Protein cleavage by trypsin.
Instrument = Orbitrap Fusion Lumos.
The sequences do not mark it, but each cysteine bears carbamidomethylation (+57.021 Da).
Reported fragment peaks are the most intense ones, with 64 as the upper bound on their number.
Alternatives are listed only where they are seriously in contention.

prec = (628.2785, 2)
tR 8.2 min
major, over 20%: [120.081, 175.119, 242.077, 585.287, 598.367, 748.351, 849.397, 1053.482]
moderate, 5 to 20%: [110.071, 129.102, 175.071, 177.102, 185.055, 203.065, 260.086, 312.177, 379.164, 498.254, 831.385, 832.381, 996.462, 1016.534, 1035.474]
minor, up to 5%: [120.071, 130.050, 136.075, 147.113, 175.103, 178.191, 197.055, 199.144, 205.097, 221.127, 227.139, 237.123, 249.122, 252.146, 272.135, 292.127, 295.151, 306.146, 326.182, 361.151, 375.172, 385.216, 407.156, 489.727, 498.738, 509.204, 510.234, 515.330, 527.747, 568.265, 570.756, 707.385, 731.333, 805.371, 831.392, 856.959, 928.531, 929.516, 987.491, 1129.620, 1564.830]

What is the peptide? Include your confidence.
DSGFTYSWHR
Estimated probability: 99%

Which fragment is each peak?
175.119 (y1); 312.177 (y2); 498.254 (y3); 585.287 (y4); 748.351 (y5); 849.397 (y6); 996.462 (y7); 498.738 (y7^2+); 1053.482 (y8); 570.756 (y9^2+); 203.065 (b2); 260.086 (b3); 407.156 (b4); 295.151 (y2-17); 568.265 (y4-17); 731.333 (y5-17); 831.392 (y6-18); 832.381 (y6-17); 489.727 (y7-18^2+); 1035.474 (y8-18); 185.055 (b2-18); 242.077 (b3-18); 175.071 (a2); 177.102 (internal-GF-28); 205.097 (internal-GF); 221.127 (internal-FT-28); 249.122 (internal-FT); 292.127 (internal-SGF); 306.146 (internal-GFT); 110.071 (immonium H); 120.081 (immonium F); 136.075 (immonium Y)

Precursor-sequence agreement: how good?
Theoretical m/z = 628.2782, thus error = +0.5 ppm.